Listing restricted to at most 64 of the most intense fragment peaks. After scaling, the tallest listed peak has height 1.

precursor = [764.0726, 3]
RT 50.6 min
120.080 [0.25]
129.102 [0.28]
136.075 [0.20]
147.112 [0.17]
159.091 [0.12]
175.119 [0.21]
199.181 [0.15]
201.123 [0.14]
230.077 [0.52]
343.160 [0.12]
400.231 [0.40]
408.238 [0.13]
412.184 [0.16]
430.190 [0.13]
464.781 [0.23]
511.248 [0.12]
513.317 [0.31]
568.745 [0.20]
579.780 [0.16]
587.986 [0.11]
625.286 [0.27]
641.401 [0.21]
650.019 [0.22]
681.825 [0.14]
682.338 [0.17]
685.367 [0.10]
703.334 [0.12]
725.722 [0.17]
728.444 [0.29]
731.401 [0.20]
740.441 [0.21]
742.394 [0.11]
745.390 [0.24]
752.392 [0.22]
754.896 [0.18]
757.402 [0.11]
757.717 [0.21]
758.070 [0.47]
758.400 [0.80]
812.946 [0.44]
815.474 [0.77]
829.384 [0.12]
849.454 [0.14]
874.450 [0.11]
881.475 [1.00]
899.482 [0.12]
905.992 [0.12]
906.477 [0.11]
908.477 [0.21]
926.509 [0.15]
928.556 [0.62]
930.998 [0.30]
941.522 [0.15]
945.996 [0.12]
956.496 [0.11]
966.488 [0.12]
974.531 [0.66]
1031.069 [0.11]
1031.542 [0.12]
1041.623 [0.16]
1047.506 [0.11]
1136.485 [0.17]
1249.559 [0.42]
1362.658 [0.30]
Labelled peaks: 175.119 [y1 +R]; 400.231 [y3 +PQ]; 513.317 [y4 +L]; 641.401 [y5 +K]; 728.444 [y6 +S]; 815.474 [y7 +S]; 408.238 [y7(2+)]; 928.556 [y8 +L]; 464.781 [y8(2+)]; 1041.623 [y9 +I]; 731.401 [y12(2+) +FC[Carbamidomethyl]L]; 812.946 [y13(2+) +Y]; 881.475 [y14(2+) +H]; 930.998 [y15(2+) +V]; 974.531 [y16(2+) +S]; 650.019 [y16(3+)]; 1031.069 [y17(2+) +I]; 230.077 [b2 +DN]; 343.160 [b3 +I]; 430.190 [b4 +S]; 829.384 [b7 +VHY]; 1136.485 [b9 +FC[Carbamidomethyl]]; 568.745 [b9(2+)]; 1249.559 [b10 +L]; 625.286 [b10(2+)]; 1362.658 [b11 +I]; 681.825 [b11(2+)]; 945.996 [b16(2+)]; 412.184 [b4-H2O]; 511.248 [b5-H2O]; 758.070 [precursor-H2O(3+)]; 758.400 [precursor-NH3(3+)]; 201.123 [IS internal]; 120.080 [imm(F)]; 136.075 [imm(Y)]
ID: DNISVHYFC[Carbamidomethyl]LILSSKLPQR
Confidence: 99%
Matched intensity: 71% | Neutral mass: 2289.196 Da

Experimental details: Recorded for this sample: run type: standard. How were the ions fragmented? By HCD. The peptides are synthetic standards.